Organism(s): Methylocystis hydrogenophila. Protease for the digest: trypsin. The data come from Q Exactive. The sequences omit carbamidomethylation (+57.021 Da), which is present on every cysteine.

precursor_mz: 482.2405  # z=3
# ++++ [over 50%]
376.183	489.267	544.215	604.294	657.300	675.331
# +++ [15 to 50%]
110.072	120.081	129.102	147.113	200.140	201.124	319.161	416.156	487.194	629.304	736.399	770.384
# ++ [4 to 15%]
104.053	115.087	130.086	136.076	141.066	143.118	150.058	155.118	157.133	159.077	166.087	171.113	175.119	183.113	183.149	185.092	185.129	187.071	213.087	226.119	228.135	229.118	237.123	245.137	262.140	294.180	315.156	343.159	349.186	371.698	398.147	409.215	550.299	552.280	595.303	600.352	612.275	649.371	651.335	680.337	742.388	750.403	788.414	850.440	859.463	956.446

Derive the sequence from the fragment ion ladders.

The precursor at m/z 482.2405 with charge 3+ has a neutral mass of 1443.700 Da.

For the y series, read from the C-terminus and start from water plus a proton (19.018):
y1 147.113: +128.095 = K
y2 262.140: +115.027 = D
y3 319.161: +57.021 = G
y4 376.183: +57.022 = G
y5 489.267: +113.084 = L/I
y6 604.294: +115.027 = D
y7 675.331: +71.037 = A
y8 788.414: +113.083 = L/I
From the last y ion to the whole peptide (MH+): 656.29 = a stretch of undetermined residues

b ions in order from the N-terminus, measured from a proton (1.007):
b ion 416.156: +415.149 = a stretch of undetermined residues
b ion 487.194: +71.038 = A
b ion 544.215: +57.021 = G
b ion 657.300: +113.085 = L/I
b ion 770.384: +113.084 = L/I
b ion 956.446: +186.062 = a gap consistent with W, or A + D, or E + G

What the steps support is [gap 415.149]AGLLADLGGDK; they leave the rest open. Mass does not tell L from I, so L stands for either.

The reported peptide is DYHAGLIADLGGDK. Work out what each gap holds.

415.149 = DYH (calculated 415.149)
Calculated mass 1443.699 Da; observed 1443.700 Da.

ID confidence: confident
Peak annotations: 110.072 [imm H], 129.102 [y_1-H2O+], 130.086 [y_1-NH3+], 136.076 [imm Y], 143.118 [internal GL-CO], 147.113 [y_1+], 157.133 [internal IA-CO], 159.077 [internal AD-CO], 171.113 [internal GL], 185.129 [internal IA], 187.071 [internal AD], 201.124 [internal DL-CO], 228.135 [internal LGG], 229.118 [internal DL], 245.137 [y_5++], 262.140 [y_2+], 319.161 [y_3+], 343.159 [internal DLGG], 376.183 [y_4+], 398.147 [b_3-H2O+], 416.156 [b_3+], 487.194 [b_4+], 489.267 [y_5+], 544.215 [b_5+], 604.294 [y_6+], 629.304 [a_6+], 657.300 [b_6+], 675.331 [y_7+], 742.388 [a_7+], 770.384 [b_7+], 788.414 [y_8+], 956.446 [b_9+]